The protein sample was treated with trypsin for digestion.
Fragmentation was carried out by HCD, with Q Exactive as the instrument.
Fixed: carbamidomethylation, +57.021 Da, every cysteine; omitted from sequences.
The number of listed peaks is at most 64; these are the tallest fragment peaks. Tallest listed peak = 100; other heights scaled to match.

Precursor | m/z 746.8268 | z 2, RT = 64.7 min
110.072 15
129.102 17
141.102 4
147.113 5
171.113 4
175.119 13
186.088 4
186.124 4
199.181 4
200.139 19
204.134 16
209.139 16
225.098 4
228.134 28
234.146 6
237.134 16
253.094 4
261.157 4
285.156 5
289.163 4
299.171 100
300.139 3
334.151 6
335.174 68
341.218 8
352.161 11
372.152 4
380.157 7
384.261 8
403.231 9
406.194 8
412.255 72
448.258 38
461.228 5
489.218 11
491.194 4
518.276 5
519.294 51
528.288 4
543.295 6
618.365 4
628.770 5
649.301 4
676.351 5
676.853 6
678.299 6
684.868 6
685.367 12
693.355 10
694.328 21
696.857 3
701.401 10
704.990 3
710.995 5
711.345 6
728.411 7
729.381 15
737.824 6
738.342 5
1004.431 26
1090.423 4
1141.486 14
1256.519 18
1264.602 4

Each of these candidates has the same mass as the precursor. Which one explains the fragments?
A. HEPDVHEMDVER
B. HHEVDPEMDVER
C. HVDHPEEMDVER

Answer: C (HVDHPEEMDVER). Matched fragment ions of the b and y series: 5 for A, 5 for B and 12 for C.

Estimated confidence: high, 99%
Peak annotations: 110.072 is Imm-H | 175.119 is y1 | 209.139 is a2 | 237.134 is b2 | 334.151 is b3-18 | 352.161 is b3 | 403.231 is y3 | 461.228 is a4 | 489.218 is b4 | 628.770 is y10(2+) | 649.301 is y5 | 678.299 is y11(2+) | 737.824 is prec-18(2+) | 1004.431 is y8 | 1090.423 is b9 | 1141.486 is y9 | 1256.519 is y10